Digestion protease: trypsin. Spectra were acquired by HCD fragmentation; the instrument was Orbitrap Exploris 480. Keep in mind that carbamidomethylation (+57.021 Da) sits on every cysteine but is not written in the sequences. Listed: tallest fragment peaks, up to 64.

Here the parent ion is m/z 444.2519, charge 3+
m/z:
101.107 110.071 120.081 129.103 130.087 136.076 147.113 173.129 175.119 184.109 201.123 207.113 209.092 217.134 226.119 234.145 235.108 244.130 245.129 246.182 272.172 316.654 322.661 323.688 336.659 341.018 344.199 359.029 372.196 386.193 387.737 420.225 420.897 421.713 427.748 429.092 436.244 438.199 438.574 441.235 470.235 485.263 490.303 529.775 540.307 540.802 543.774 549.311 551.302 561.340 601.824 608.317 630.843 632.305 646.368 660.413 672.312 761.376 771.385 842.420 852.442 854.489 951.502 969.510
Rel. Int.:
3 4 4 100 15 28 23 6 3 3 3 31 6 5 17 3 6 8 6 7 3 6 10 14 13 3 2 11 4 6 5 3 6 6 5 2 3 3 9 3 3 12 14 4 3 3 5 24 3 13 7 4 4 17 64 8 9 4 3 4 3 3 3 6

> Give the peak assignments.
101.107 [a1], 129.103 [y1-H2O], 130.087 [y1-NH3], 147.113 [y1], 234.145 [y2], 316.654 [y5^2+], 420.225 [y3], 438.574 [precursor-NH3^3+], 441.235 [b4-NH3], 551.302 [y9^2+], 601.824 [y10^2+], 632.305 [y5]

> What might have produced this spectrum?
KTVELKPDWSK, probability 99%
Looks chimeric with: AYKDGHVAPFVK (3+, m/z 444.58): 235.108 [b2], 246.182 [y2], 490.303 [y4], 561.340 [y5], 660.413 [y6], 672.312 [b6], 771.385 [b7], 842.420 [b8], 854.489 [y8]